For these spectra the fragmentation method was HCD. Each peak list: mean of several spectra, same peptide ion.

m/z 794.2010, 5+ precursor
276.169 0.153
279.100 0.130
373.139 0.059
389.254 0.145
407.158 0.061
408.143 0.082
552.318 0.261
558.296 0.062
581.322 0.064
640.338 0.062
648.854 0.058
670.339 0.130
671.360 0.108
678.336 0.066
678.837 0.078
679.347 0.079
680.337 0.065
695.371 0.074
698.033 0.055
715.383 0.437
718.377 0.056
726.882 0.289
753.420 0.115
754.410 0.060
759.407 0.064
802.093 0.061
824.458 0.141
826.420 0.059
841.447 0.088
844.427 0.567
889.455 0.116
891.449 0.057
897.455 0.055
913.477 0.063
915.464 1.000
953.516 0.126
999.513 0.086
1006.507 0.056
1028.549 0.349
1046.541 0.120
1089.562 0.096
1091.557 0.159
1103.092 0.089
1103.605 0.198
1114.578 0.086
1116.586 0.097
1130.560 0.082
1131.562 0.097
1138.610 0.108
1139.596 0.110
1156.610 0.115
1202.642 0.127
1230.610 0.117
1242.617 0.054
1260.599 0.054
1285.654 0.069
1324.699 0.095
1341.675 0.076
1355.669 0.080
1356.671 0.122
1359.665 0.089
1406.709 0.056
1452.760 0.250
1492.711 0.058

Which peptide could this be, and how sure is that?
  LPASILVHENSYQPLDKDALAQYDEQLAEYYLTR (prob. 99%)

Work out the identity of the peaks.
* 915.464 = y7
* 844.427 = y6
* 715.383 = y5
* 1028.549 = y8
* 726.882 = b13^2+
* 552.318 = y4
* 1452.760 = b13
* 1103.605 = b20^2+ iso1
* 276.169 = y2
* 389.254 = y3
* 279.100 = internal-YD
* 1202.642 = b22^2+
* 953.516 = b17^2+
* 1046.541 = b19^2+
* 1156.610 = y9
* 1138.610 = b21^2+
* 1324.699 = b12
* 1103.092 = b20^2+
* 408.143 = internal-YDE
* 1341.675 = b24^2+
* 1285.654 = y10
* 581.322 = b11^2+
* 759.407 = b21^3+
* 640.338 = internal-PLDKDA
* 407.158 = internal-QYD
* 802.093 = b22^3+
* 373.139 = internal-DEQ
* 826.420 = y6-18
* 718.377 = b13-17^2+
* 698.033 = b19^3+
* 897.455 = y7-18

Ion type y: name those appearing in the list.
y2, y3, y4, y5, y6, y7, y8, y9 and y10.

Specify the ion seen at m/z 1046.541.
The signal at m/z 1046.541 is annotated b19^2+: the first 19 residues (LPASILVHENSYQPLDKDA), charge 2+.

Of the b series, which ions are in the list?
b11, b12, b13, b17, b19, b20, b21, b22 and b24.